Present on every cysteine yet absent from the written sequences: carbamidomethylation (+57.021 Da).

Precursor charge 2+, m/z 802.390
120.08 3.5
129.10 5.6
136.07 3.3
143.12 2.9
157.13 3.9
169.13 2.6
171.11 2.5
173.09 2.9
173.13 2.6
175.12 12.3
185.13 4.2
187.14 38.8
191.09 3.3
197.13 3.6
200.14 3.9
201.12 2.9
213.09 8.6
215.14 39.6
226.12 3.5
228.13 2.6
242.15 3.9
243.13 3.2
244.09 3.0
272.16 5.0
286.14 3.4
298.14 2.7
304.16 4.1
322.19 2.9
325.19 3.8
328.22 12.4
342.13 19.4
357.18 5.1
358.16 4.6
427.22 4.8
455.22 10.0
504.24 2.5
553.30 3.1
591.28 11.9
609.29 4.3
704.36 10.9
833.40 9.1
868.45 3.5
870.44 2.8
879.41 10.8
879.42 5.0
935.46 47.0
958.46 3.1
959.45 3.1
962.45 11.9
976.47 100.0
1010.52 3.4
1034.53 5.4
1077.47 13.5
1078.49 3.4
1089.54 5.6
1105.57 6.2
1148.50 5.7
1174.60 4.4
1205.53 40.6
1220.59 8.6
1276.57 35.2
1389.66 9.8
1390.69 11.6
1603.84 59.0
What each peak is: 175.12 = y(1) | 187.14 = a(2) | 197.13 = b(2)-H2O | 215.14 = b(2) | 242.15 = LAG internal | 244.09 = GAD internal | 272.16 = LSA internal | 304.16 = y(2) | 328.22 = b(3) | 504.24 = y(4) | 591.28 = y(5) | 704.36 = y(6) | 833.40 = y(7) | 962.45 = y(8) | 1077.47 = y(9) | 1148.50 = y(10) | 1205.53 = y(11) | 1276.57 = y(12) | 1389.66 = y(13)
Best candidate: TLLAGADEELSAEER (strong, 90%)
Modified residues: none
Calculated monoisotopic mass: 1602.7737 Da
Share of listed intensity explained: 40%
Bonds covered: 12 of 14
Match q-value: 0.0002
Observed mass: 1602.765 Da
Order not shown by the fragments: T1-L2, A12-E13

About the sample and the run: Origin (species): Streptomyces rimosus subsp. rimosus. Sample details: material: cells. The enzyme used for digestion was trypsin. MS/MS acquired on Q Exactive HF. The peak lists were processed by MaxQuant, which moves fragments of known charge to their 1+ m/z.